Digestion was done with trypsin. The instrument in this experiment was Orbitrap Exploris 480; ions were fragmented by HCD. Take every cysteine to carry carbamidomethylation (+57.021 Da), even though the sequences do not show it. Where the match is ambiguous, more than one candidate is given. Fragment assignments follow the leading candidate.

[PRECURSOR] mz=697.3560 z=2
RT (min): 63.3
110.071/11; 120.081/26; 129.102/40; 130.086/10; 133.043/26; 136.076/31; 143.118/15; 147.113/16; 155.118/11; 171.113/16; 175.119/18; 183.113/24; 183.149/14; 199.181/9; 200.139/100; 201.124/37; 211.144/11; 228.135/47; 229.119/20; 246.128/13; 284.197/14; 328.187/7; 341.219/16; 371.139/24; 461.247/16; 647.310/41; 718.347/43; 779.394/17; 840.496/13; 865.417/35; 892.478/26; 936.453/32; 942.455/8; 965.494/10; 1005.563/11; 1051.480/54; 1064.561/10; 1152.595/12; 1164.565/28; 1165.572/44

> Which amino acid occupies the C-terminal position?
It is lysine (K).

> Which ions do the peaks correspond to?
147.113  y1
779.394  y6
892.478  y7
1005.563  y8
229.119  b2
129.102  y1-H2O
130.086  y1-NH3
371.139  b3-H2O
201.124  a2
120.081  F immonium
133.043  C(cam) immonium

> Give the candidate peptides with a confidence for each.
EVCLLEQEFVK, 99%

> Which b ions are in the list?
b2.